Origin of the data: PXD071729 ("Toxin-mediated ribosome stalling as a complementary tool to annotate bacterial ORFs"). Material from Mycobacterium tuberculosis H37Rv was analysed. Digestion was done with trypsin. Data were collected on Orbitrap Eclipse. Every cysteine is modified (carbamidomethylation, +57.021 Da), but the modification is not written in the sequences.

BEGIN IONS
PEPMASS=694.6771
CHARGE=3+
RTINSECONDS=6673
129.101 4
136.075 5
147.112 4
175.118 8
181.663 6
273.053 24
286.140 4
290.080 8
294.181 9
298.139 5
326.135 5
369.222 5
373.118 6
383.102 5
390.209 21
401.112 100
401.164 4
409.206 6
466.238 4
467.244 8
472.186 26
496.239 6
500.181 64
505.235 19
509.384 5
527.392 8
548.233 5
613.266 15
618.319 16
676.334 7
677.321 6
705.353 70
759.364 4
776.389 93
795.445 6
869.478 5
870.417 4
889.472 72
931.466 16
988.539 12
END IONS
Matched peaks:
m/z 175.118: y1 +R
m/z 931.466: y8
m/z 466.238: y8++
m/z 496.239: b5
Candidate: [-17.0265]-QVVEGVLAGEGEPEQVMTAR (low, 60%)